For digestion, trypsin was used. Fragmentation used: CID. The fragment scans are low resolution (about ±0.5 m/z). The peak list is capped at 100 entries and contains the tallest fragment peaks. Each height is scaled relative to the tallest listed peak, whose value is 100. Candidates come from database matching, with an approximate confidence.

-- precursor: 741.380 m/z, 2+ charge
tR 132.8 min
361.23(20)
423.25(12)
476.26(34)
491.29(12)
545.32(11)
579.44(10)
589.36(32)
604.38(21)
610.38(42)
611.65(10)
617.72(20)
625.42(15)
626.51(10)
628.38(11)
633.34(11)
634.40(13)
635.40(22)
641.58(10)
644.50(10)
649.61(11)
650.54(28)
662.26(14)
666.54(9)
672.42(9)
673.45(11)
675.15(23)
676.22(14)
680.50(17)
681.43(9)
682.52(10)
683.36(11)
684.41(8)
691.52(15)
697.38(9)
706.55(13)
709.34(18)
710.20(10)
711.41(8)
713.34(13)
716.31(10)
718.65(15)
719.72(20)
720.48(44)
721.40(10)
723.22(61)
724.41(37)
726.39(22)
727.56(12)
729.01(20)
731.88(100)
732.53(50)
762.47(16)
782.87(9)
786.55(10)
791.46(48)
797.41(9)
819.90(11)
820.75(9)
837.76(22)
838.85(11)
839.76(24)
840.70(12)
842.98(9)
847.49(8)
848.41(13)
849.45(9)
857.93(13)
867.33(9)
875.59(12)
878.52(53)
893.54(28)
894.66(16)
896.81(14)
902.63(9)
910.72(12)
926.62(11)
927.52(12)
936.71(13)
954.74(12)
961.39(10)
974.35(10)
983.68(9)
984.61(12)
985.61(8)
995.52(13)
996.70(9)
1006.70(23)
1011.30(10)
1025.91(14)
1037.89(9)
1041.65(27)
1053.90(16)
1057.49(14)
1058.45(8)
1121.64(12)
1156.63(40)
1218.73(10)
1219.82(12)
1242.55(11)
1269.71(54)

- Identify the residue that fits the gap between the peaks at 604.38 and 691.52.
  The observed gap, 87.14, agrees with the residue mass of serine (S), 87.03.

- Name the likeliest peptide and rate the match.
  VIIDYSAMIDWR
Probability: 90%
Close rivals: nothing close

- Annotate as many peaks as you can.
  361.23 → y2
476.26 → y3
589.36 → y4
720.48 → y5
791.46 → y6
878.52 → y7
1041.65 → y8
1156.63 → y9
1269.71 → y10
604.38 → b5
691.52 → b6
762.47 → b7
893.54 → b8
1006.70 → b9
1121.64 → b10
673.45 → b6-H2O
731.88 → prec-H2O++
721.40 → y5 13C
894.66 → b8 13C

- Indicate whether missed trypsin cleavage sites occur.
  Count: 0.

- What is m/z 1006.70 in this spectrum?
  At m/z 1006.70 the ion is b9, which denotes the first 9 residues (VIIDYSAMI), charge 1+.